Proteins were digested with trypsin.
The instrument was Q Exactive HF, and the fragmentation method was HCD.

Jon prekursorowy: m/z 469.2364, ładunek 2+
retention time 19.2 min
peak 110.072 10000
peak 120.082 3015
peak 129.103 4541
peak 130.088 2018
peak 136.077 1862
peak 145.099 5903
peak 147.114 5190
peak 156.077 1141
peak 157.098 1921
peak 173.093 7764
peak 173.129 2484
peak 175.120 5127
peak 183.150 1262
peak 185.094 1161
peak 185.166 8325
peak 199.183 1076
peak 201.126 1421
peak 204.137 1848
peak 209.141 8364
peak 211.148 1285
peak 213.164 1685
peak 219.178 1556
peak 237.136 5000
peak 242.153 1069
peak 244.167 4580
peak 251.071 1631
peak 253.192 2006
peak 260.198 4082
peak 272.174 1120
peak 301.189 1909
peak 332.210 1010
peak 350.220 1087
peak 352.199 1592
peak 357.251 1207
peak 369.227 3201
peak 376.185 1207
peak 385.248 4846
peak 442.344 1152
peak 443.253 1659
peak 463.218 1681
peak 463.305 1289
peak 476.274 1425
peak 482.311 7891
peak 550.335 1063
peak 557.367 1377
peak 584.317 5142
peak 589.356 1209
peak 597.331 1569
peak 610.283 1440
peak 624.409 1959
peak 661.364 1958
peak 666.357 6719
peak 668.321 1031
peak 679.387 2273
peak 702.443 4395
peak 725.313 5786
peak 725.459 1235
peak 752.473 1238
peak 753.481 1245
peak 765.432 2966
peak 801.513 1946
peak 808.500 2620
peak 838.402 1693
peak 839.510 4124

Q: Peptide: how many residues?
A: 8 residues long.

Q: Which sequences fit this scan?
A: VIDFSD(+57.02)GK, probability 90%

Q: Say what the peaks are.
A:
| m/z | ion |
|---|---|
| 147.114 | y1 +K |
| 204.137 | y2 +G |
| 376.185 | y3 +D(+57.02) |
| 463.218 | y4 +S |
| 610.283 | y5 +F |
| 725.313 | y6 +D |
| 838.402 | y7 +I |
| 213.164 | b2 +VI |
| 129.103 | y1-H2O |
| 130.088 | y1-NH3 |
| 185.166 | a2 |
| 120.082 | immonium F |

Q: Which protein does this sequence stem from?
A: V-set and transmembrane domain-containing protein 2-like protein (VSTM2L, Q96N03), residues 144 to 151.

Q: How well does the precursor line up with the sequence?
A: Referenced to the computed m/z of 469.2349, the error is +3.2 ppm.

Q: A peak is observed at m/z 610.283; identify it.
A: At m/z 610.283: y5, corresponding to the last 5 residues (FSDGK), charge 1+.

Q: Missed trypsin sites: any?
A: The peptide contains none.